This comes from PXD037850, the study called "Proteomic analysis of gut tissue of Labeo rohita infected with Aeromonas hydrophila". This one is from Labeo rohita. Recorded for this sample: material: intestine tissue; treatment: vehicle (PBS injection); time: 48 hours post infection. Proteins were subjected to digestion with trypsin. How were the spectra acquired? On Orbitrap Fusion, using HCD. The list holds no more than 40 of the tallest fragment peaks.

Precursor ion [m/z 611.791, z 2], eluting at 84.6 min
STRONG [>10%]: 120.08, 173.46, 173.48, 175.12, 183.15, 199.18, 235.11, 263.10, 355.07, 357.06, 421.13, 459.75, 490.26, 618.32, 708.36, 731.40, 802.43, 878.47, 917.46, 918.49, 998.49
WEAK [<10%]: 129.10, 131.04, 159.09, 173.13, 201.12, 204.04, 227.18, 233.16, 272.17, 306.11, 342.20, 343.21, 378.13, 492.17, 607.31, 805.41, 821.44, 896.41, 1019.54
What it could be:
* (carb)-DFDALQSIDR (85%)
Calculated monoisotopic mass: 1221.5626 Da
Share of listed intensity explained: 35%
Backbone bonds with an ion: 6 of 9
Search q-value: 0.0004
From protein: Collagen alpha-6(VI) chain (H4Q32_017381, A0ABQ8LZM1)
Position in protein: 892-901
Organism: Labeo rohita
Order not fixed by the main ion series: D1-F2, S7-D9
Marked peaks:
m/z 120.08: imm. F
m/z 131.04: a(1)
m/z 175.12: y(1)
m/z 306.11: b(2)
m/z 421.13: b(3)
m/z 490.26: y(4)
m/z 492.17: b(4)
m/z 618.32: y(5)
m/z 731.40: y(6)
m/z 802.43: y(7)
m/z 917.46: y(8)